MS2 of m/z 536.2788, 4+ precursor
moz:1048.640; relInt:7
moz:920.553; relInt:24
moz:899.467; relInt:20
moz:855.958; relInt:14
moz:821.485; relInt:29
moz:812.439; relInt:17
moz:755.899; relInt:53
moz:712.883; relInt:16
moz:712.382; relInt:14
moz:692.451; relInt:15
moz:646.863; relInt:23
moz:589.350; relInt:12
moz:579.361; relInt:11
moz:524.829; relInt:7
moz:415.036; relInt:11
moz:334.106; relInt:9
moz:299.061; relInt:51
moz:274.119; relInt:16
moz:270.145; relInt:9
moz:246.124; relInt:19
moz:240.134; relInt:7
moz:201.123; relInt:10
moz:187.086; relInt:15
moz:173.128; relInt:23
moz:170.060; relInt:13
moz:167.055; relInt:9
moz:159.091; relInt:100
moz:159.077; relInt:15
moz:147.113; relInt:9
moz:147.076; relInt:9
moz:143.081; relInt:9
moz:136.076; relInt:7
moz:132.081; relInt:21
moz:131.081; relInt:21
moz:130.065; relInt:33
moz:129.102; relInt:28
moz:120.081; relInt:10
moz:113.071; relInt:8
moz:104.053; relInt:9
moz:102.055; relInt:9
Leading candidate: ASWSSLSMDEKVELYRIK - 99%
Chemical formula: C95H152N24O30S
Error: +1.6 ppm
Intensity explained: 72%
From protein: Cytochrome c oxidase subunit 4 isoform 1, mitochondrial (COX4I1, P13073)
Species: Homo sapiens
Observed mass: 2141.086 Da
Ion assignments:
imm(W)	159.091
y12^2+	755.899
y6	821.485
y1-H2O	129.102
y7	920.553
SL-CO internal	173.128
y10^2+	646.863
a2	131.081
y15^2+	899.467
SW-CO internal	246.124
y13^2+	812.439
SW internal	274.119
y11^2+ isotope	712.883
b2	159.077
y5	692.451
y14^2+	855.958
y11^2+	712.382
y9^2+	589.350
y4	579.361
SL internal	201.123
imm(E)	102.055
y1	147.113
imm(M)	104.053
SMD internal	334.106
y8^2+	524.829
imm(Y)	136.076
y8	1048.640

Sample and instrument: Origin (species): Homo sapiens. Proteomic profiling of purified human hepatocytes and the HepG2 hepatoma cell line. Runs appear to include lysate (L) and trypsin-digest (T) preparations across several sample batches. Recorded for this sample: method: Q Exactive, LC-MS/MS. The peptides result from digestion with trypsin. Method used for fragmentation: HCD.